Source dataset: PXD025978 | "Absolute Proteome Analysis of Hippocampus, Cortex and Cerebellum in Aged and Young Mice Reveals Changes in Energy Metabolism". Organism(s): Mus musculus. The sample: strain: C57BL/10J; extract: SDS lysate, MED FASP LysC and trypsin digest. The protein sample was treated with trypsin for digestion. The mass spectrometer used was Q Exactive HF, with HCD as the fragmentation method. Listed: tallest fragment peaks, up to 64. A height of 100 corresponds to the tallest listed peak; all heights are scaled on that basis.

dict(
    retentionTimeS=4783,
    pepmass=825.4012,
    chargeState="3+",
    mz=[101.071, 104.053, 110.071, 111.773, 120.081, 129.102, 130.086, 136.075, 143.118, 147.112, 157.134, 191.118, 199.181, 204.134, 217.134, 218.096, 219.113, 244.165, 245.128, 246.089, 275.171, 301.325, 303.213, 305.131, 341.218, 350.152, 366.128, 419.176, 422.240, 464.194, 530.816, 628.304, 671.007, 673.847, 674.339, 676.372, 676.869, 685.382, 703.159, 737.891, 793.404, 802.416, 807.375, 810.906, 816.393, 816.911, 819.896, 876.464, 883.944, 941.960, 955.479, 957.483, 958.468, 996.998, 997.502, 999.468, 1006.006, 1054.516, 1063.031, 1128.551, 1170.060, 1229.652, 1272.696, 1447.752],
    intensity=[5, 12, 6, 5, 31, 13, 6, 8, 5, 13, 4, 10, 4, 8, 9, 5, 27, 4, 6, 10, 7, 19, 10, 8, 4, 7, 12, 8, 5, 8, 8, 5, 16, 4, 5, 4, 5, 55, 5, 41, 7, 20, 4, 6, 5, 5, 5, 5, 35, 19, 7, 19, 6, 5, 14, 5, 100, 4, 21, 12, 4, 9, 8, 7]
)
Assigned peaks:
* 147.112 = y1 +K
* 303.213 = y2 +R
* 737.891 = y13^2+
* 802.416 = y14^2+ +E
* 883.944 = y15^2+ +Y
* 957.483 = y16^2+ +F
* 1006.006 = y17^2+ +P
* 1063.031 = y18^2+ +N
* 1128.551 = y19^2+ +M
* 219.113 = b2 +FA
* 350.152 = b3 +M
* 464.194 = b4 +N
* 129.102 = y1-H2O
* 130.086 = y1-NH3
* 793.404 = y14-H2O^2+
* 996.998 = y17-H2O^2+
* 997.502 = y17-NH3^2+
* 1054.516 = y18-NH3^2+
* 191.118 = a2
* 217.134 = internal PF-CO
* 218.096 = internal MN-CO
* 245.128 = internal PF
* 246.089 = internal MN
* 104.053 = imm. M
* 120.081 = imm. F
* 136.075 = imm. Y
Match: FAMNPFYEPNSPIRSSAFDRK
Confidence: 90%
Competing matches: none found
Modifications: none
Formula: C112H164N30O32S
Mass error: -1.2 ppm
Backbone bonds with an ion: 9 of 20
Protein: Trafficking protein particle complex subunit 2 (Trappc2, Q9CQP2)
Protein positions: 109-129
Order taken from the database: F1-A2, P9-D19